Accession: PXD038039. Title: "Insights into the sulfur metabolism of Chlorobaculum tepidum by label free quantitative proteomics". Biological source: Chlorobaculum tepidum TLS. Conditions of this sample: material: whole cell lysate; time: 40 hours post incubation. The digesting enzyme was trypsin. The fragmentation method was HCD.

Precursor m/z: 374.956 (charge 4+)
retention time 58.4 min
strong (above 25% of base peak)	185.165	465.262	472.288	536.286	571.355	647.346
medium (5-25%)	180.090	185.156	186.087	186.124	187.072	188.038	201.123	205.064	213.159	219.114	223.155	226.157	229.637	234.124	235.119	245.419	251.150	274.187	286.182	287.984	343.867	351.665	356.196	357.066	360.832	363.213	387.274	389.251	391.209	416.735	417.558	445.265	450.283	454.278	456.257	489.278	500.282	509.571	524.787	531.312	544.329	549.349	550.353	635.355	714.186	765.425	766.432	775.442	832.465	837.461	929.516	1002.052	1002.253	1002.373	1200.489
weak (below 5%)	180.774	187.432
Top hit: LGM(+15.99)LHPGKGTNTVR (near certain, 99%)
Theoretical neutral mass: 1495.7929 Da
Bonds covered: 7 of 13
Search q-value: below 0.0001
Organism: Chlorobaculum tepidum
Measured neutral mass: 1495.795 Da
Annotation:
274.19	y2 +VR
489.28	y4 +NT
647.35	y6 +GT
775.44	y7 +K
832.47	y8 +G
416.74	y8++
929.52	y9 +P
465.26	y9++
356.20	y10+++ +H
456.26	y9-H2O++
524.79	y10-H2O++